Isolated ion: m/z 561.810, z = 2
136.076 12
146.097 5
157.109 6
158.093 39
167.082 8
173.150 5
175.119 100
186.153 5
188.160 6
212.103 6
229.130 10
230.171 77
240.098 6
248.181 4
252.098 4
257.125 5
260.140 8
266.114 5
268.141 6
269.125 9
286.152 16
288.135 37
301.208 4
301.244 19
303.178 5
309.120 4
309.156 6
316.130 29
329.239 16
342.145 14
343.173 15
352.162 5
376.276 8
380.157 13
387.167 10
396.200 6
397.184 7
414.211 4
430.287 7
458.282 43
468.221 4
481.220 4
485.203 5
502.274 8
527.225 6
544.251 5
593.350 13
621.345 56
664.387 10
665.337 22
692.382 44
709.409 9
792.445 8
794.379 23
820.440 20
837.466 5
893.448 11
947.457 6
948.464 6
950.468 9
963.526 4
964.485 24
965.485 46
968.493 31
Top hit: (tmt)-VEYAQQR
Estimated probability: 99%
Theoretical neutral mass: 1121.6032 Da
Share of listed intensity explained: 58%
Order taken from the database: none
Marked peaks: 136.08 (immonium Y) | 157.11 (y1-H2O) | 158.09 (y1-NH3) | 175.12 (y1) | 229.13 (int QQ-CO) | 230.17 (intact tag) | 257.13 (int QQ) | 286.15 (y2-NH3) | 301.24 (a1) | 303.18 (y2) | 329.24 (b1) | 414.21 (y3-NH3) | 430.29 (a2) | 458.28 (b2) | 502.27 (y4) | 593.35 (a3) | 621.35 (b3) | 664.39 (a4) | 665.34 (y5) | 692.38 (b4) | 792.45 (a5) | 794.38 (y6) | 820.44 (b5)

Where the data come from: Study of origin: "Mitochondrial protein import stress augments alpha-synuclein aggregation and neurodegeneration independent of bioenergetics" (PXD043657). The biological source of the sample is Mus musculus. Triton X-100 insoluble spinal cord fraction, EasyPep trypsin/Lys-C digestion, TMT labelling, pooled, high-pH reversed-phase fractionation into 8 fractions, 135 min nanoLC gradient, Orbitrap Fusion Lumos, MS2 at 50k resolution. Sample conditions: material: spinal cord, Triton X-100 insoluble fraction; extract: 0.5% Triton X-100 insoluble fraction. Peptides were produced with trypsin as the protease. The instrument in this experiment was Orbitrap Fusion Lumos.